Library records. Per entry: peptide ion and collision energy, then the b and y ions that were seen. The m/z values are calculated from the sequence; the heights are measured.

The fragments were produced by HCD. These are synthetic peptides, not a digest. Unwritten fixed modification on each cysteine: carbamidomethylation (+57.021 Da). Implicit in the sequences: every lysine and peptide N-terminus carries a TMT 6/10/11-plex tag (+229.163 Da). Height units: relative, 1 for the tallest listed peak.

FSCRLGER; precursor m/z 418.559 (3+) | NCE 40
175.119 1.000 "y1"
181.095 0.020 "y3^2"
304.162 0.070 "y2"
315.688 0.040 "y5^2"
361.183 0.630 "y3"
377.239 0.410 "b1"
390.705 0.180 "b4^2"
395.703 0.040 "y6^2"
439.219 0.160 "y7^2"
447.247 0.030 "b5^2"
464.271 0.400 "b2"
474.267 0.520 "y4"
475.758 0.060 "b6^2"
624.301 0.130 "b3"
877.431 0.020 "y7"

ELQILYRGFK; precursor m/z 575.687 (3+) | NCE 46
359.213 0.470 "b1"
368.737 0.010 "y4^2"
376.276 0.240 "y1"
450.269 0.010 "y5^2"
472.297 0.440 "b2"
506.811 0.010 "y6^2"
523.344 0.110 "y2"
573.348 0.060 "b7^2"
580.366 0.350 "y3"
600.355 1.000 "b3"
627.382 0.030 "y8^2"
683.924 0.050 "y9^2"
713.440 0.360 "b4"
826.524 0.120 "b5"
899.530 0.020 "y5"
989.587 0.020 "b6"
1012.614 0.030 "y6"
1125.698 0.020 "y7"

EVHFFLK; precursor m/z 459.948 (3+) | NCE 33
298.174 1.000 "b3^2"
359.213 0.240 "b1"
371.708 0.270 "b4^2"
376.276 0.540 "y1"
445.242 0.050 "b5^2"
458.281 0.620 "b2"
460.781 0.010 "y5^2"
489.360 0.640 "y2"
595.340 0.460 "b3"
636.428 0.360 "y3"
742.409 0.020 "b4"
783.497 0.080 "y4"

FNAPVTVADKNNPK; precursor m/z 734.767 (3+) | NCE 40
376.276 0.230 "y1"
377.239 0.410 "b1"
473.328 1.000 "y2"
491.282 0.850 "b2"
529.840 0.480 "y5^2"
562.319 0.700 "b3"
587.371 0.210 "y3"
622.872 0.080 "y7^2"
659.371 0.090 "b4"
672.406 0.050 "y8^2"
701.414 0.190 "y4"
722.930 0.100 "y9^2"
751.443 0.040 "b10^2"
758.440 0.200 "b5"
808.464 0.060 "b11^2"
820.990 0.200 "y11^2"
856.509 0.060 "y12^2"
859.488 0.200 "b6"
865.486 0.100 "b12^2"
913.530 0.060 "y13^2"
958.556 0.100 "b7"
1029.593 0.060 "b8"
1058.672 0.090 "y5"
1144.620 0.160 "b9"
1173.699 0.060 "y6"
1244.736 0.090 "y7"
1343.805 0.040 "y8"
1444.852 0.040 "y9"
1543.921 0.010 "y10"
1640.974 0.040 "y11"

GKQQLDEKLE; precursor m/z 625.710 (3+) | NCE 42
261.145 0.030 "y2"
287.192 0.080 "b1"
322.728 0.060 "b2^2"
386.758 0.160 "b3^2"
450.787 0.370 "b4^2"
507.329 0.140 "b5^2"
564.843 1.000 "b6^2"
618.402 0.340 "y3"
629.364 0.320 "b7^2"
644.450 0.070 "b2"
747.445 0.660 "y4"
794.969 0.140 "y9^2"
862.472 0.370 "y5"
900.567 0.160 "b4"
975.556 0.290 "y6"
1013.651 0.050 "b5"
1103.615 0.110 "y7"
1128.678 0.260 "b6"
1231.673 0.080 "y8"
1257.720 0.110 "b7"

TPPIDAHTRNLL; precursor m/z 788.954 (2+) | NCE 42
132.102 0.020 "y1"
331.218 0.700 "b1"
377.221 0.020 "y6^2"
428.271 0.020 "b2"
481.269 0.040 "b7^2"
515.330 0.080 "y4"
531.793 0.050 "b8^2"
575.322 0.070 "y10^2"
616.378 0.130 "y5"
623.849 0.070 "y11^2"
638.407 0.020 "b4"
753.434 0.310 "y6"
824.472 1.000 "y7"
939.501 0.170 "y8"
1052.585 0.060 "y9"
1149.637 0.190 "y10"
1246.690 0.400 "y11"